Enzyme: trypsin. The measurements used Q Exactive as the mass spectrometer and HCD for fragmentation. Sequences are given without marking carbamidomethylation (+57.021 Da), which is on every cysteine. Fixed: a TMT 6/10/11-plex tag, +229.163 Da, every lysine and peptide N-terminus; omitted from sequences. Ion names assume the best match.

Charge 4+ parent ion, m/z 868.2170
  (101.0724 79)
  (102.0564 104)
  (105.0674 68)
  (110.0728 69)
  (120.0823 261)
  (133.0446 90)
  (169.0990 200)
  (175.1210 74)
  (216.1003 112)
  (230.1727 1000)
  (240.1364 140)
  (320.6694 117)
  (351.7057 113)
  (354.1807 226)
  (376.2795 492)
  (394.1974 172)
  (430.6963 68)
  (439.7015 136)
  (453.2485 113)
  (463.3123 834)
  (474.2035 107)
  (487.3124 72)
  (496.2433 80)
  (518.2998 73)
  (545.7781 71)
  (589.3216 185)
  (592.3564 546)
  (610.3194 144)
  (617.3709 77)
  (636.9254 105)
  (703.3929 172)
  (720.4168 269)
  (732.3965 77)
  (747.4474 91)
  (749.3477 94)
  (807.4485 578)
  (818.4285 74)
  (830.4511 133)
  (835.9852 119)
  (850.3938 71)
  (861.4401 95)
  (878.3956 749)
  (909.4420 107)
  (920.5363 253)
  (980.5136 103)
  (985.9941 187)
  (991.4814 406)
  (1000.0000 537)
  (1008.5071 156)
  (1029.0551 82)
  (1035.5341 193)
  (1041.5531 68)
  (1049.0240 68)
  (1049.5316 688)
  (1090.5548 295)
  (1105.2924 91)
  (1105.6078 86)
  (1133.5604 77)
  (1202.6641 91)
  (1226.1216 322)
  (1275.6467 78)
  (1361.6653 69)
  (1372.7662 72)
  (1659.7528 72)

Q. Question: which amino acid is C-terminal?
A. Lysine [K].

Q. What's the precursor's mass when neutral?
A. With 1.00728 as the proton mass, (m/z − 1.00728) × 4 = 3468.839 Da.

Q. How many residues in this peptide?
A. The peptide has 25 residues.

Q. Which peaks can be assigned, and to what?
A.
- 376.2795: y1+
- 463.3123: y2+
- 592.3564: y3+
- 720.4168: y4+
- 807.4485: y5+
- 920.5363: y6+
- 1372.7662: y11+
- 589.3216: b4+
- 749.3477: b5+
- 878.3956: b6+
- 991.4814: b7+
- 1090.5548: b8+
- 1000.0000: b13++
- 1049.5316: b14++
- 1226.1216: b18++
- 1275.6467: b19++
- 703.3929: y4-NH3+
- 351.7057: y4-H2O++
- 169.0990: int(PA)
- 216.1003: int(NT)
- 240.1364: int(PAA)
- 354.1807: int(PAAN)
- 453.2485: int(PAANV)
- 518.2998: int(CK)
- 617.3709: int(CKV)
- 732.3965: int(DCKV)
- 101.0724: immonium Q
- 102.0564: immonium E
- 120.0823: immonium F
- 133.0446: immonium C(cam)
- 230.1727: tag ion

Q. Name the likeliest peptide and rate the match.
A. GSNTCELVFEDCKVPAANVLSQESK [probable]

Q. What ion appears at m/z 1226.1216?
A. What appears at m/z 1226.1216 is b18++, namely the first 18 residues (GSNTCELVFEDCKVPAAN), charge 2+.

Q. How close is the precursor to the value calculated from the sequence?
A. Calculated m/z 868.2032 implies an error of +15.9 ppm.